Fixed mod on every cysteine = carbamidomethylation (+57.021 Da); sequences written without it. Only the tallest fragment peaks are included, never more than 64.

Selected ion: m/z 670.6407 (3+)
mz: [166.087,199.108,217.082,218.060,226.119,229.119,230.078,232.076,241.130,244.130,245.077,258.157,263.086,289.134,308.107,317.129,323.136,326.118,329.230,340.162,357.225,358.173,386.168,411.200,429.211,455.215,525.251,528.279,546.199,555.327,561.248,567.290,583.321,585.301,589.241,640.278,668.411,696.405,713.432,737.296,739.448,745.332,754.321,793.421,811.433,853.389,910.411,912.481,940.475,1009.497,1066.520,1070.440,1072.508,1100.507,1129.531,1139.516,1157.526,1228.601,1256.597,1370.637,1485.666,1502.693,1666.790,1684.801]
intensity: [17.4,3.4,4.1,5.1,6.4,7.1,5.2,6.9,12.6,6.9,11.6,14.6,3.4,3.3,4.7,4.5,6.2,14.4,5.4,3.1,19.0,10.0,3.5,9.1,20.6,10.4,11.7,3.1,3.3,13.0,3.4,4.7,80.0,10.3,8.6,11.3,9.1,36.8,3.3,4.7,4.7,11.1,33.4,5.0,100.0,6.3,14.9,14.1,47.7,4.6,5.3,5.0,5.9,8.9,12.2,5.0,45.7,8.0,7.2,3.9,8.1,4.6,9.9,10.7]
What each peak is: y1 +F at 166.087; y2 +C at 326.118; y4 +KA at 525.251; y5 +D at 640.278; y6 +N at 754.321; y7 +V at 853.389; y8 +G at 910.411; y9 +C at 1070.440; b2 +TR at 258.157; b3 +V at 357.225; b5 +PE at 583.321; b6 +I at 696.405; b7 +D at 811.433; b8 +E at 940.475; b9 +C at 1100.507; b10 +G at 1157.526; b11 +V at 1256.597; b12 +N at 1370.637; b13 +D at 1485.666; b15 +KA at 1684.801; y2-H2O at 308.107; y6-NH3 at 737.296; b2-NH3 at 241.130; b7-H2O at 793.421; b10-H2O at 1139.516; b15-H2O at 1666.790; a3 at 329.230; a5 at 555.327; a6 at 668.411; a8 at 912.481; a9 at 1072.508; a10 at 1129.531; a11 at 1228.601; int(DE-CO) at 217.082; int(CG) at 218.060; int(ID) at 229.119; int(ND) at 230.078; int(AC) at 232.076; int(DK) at 244.130; int(DE) at 245.077; int(CGV) at 317.129; int(NDK) at 358.173; int(GVND) at 386.168; int(NDKA) at 429.211; int(PEID) at 455.215
What it could be: {"TRVPEIDECGVNDKACF": "confident, 99%"}
PTMs: only the fixed ones; Intensity explained: 87%; Bonds covered: 13 of 16; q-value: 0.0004; Observed mass: 2008.900 Da

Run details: The sample under study is from Caenorhabditis elegans. Meiotic nuclei isolated from young adults; anti-HA immunoprecipitation of SYP-4::HA, SDS-PAGE, in-gel trypsin or chymotrypsin digestion; nanoLC C18 (HSS T3) coupled to Orbitrap Fusion Lumos, positive mode, data-dependent MS/MS; Mascot search with phospho (STY). Sample details: strain: syp-4::ha(ie29); gfp::cosa-1(meIs8); genotype: HA-tagged SYP-4, GFP-tagged COSA-1; material: meiotic nuclei from germline; time: young adult (48 hours after L1); medium: peptone-enriched nematode growth medium with E. coli OP50; treatment: bait: anti-HA antibody (SYP-4::HA); extract: anti-HA immunoprecipitation, in-gel digestion. Enzyme used for proteolysis: chymotrypsin.